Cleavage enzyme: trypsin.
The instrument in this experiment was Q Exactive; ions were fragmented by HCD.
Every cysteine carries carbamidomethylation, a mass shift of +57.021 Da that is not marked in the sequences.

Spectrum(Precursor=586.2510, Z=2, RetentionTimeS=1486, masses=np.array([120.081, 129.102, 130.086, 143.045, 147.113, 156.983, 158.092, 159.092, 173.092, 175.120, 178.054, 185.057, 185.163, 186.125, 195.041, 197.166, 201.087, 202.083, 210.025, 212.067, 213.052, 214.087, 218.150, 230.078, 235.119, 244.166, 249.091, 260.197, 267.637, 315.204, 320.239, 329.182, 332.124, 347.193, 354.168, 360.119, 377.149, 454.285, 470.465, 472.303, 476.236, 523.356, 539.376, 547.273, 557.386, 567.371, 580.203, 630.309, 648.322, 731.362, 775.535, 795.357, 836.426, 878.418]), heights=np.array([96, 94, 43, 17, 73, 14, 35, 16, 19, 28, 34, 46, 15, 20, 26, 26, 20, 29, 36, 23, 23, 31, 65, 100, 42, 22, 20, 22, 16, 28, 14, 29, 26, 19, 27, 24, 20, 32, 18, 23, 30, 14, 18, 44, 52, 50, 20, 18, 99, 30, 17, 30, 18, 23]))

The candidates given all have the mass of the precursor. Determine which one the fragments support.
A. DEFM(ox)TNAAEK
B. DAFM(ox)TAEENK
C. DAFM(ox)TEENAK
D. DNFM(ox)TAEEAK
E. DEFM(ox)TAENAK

DNFM(ox)TAEEAK, choice D. Number of matched b and y ions: 2 for A, 1 for B, 2 for C, 9 for D and 2 for E.

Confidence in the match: 0.99
Labelled peaks:
- Imm-F, 120.081
- y1-H2O, 129.102
- y1-NH3, 130.086
- y1, 147.113
- internal TA, 173.092
- internal AE, 201.087
- a2, 202.083
- b2-H2O, 212.067
- b2-NH3, 213.052
- y2, 218.150
- b2, 230.078
- internal M(ox)T, 249.091
- y3-H2O, 329.182
- y3, 347.193
- b3-NH3, 360.119
- b3, 377.149
- y4, 476.236
- y5, 547.273
- y6-H2O, 630.309
- y6, 648.322
- y7-CH4SO, 731.362
- y7, 795.357